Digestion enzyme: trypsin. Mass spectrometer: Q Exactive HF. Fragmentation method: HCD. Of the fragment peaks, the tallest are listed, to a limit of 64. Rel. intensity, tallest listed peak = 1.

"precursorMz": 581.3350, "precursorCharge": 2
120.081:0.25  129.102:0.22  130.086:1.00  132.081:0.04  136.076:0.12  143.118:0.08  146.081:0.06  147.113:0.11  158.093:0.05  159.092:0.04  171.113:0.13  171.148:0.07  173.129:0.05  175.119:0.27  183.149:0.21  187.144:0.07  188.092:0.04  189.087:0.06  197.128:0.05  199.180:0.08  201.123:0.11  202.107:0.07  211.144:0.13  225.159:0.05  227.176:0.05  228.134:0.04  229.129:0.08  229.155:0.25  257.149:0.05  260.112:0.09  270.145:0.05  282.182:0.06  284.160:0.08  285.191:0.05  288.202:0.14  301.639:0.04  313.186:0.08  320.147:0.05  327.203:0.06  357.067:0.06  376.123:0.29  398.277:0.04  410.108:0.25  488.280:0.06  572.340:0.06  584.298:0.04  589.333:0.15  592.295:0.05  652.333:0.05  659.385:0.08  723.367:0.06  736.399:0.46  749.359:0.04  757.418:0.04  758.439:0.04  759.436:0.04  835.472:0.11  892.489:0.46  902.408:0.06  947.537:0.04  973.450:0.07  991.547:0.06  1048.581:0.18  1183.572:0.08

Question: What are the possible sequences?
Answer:
- IGVGVFTAELR (prob. 99%)

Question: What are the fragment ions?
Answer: 120.081 Imm-F, 143.118 a(2), 158.093 y(1)-NH3, 171.113 b(2), 175.119 y(1), 288.202 y(2), 313.186 internal GVGV, 327.203 b(4), 488.280 y(4), 589.333 y(5), 736.399 y(6), 835.472 y(7), 892.489 y(8), 991.547 y(9), 1048.581 y(10)

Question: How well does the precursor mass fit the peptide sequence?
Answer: Theory gives m/z 581.3350; the error is then +0.1 ppm.

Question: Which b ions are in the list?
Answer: b2 and b4.